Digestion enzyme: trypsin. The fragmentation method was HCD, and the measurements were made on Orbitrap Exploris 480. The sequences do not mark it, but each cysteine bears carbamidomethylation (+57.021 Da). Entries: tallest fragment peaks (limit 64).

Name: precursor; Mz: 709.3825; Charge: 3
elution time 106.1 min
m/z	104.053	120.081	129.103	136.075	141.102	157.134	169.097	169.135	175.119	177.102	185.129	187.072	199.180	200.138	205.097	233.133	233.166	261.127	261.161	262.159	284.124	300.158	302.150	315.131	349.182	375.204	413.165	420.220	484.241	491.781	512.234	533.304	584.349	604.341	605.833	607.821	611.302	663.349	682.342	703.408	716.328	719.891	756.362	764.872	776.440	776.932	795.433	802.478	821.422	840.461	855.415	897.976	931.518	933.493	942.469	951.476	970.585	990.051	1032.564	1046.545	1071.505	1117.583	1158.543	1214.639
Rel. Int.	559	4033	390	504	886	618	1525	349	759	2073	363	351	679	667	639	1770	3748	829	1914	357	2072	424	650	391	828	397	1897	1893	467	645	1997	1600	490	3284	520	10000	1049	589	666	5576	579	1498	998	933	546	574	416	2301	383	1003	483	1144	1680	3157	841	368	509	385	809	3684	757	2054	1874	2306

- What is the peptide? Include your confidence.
  FLADQILDIDGRNPQLAAR
Reliability: almost certain

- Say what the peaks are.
  175.12 is y1, 491.78 is y9²⁺, 605.83 is y11²⁺, 663.35 is y12²⁺, 719.89 is y13²⁺, 776.44 is y14²⁺, 840.46 is y15²⁺, 897.98 is y16²⁺, 933.49 is y17²⁺, 261.16 is b2, 233.17 is a2, 315.13 is int(ADQ), 120.08 is immonium F
Probably co-isolated: GFPADEVVALASSR/2 at m/z 709.87, with 205.10 is b2, 302.15 is b3, 349.18 is y3, 420.22 is y4, 533.30 is y5, 604.34 is y6, 703.41 is y7, 716.33 is b7, 802.48 is y8, 931.52 is y9, 1046.55 is y10, 1117.58 is y11, 1214.64 is y12